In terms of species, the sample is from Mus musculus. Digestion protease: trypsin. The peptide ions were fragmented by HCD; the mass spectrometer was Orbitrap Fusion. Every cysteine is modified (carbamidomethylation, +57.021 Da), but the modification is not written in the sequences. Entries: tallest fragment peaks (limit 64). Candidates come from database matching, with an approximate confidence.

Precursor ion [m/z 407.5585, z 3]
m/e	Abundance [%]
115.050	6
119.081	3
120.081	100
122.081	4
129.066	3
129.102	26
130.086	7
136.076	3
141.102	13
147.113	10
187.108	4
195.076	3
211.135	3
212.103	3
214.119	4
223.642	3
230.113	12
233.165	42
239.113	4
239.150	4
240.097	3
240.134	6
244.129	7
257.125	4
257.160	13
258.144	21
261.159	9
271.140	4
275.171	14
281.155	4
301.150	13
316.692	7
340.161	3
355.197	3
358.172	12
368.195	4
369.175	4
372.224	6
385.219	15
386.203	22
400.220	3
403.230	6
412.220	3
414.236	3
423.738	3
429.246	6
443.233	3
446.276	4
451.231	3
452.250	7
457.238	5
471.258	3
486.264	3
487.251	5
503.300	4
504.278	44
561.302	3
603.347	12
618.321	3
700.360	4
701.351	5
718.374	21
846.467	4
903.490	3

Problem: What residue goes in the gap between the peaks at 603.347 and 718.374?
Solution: A difference of 115.027 is observed; it matches aspartate (D), residue mass 115.027.

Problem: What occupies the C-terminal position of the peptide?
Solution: It is lysine (K).

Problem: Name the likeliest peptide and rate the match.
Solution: FLK[GG]DVTQQK
Estimated confidence: 0.99

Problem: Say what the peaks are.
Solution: 120.081: F immonium | 129.102: y1-H2O | 130.086: y1-NH3 | 147.113: y1 | 212.103: TQ-H2O internal | 230.113: TQ internal | 233.165: a2 | 244.129: y4-NH3²⁺ | 257.125: QQ internal | 257.160: y2-H2O | 258.144: y2-NH3 | 261.159: b2 | 275.171: y2 | 301.150: b4-NH3²⁺ | 358.172: K[GG]D internal | 385.219: y3-H2O | 386.203: y3-NH3 | 403.230: y3 | 457.238: K[GG]DV internal | 471.258: LK[GG]D internal | 486.264: y4-H2O | 487.251: y4-NH3 | 503.300: b3 | 504.278: y4 | 603.347: y5 | 618.321: b4 | 700.360: b5-NH3 | 701.351: y6-NH3 | 718.374: y6

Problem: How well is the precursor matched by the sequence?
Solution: That is an error of -2.0 ppm, since the calculated m/z is 407.5593.

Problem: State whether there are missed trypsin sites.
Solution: None were missed.

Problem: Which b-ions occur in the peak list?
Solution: b2, b3 and b4.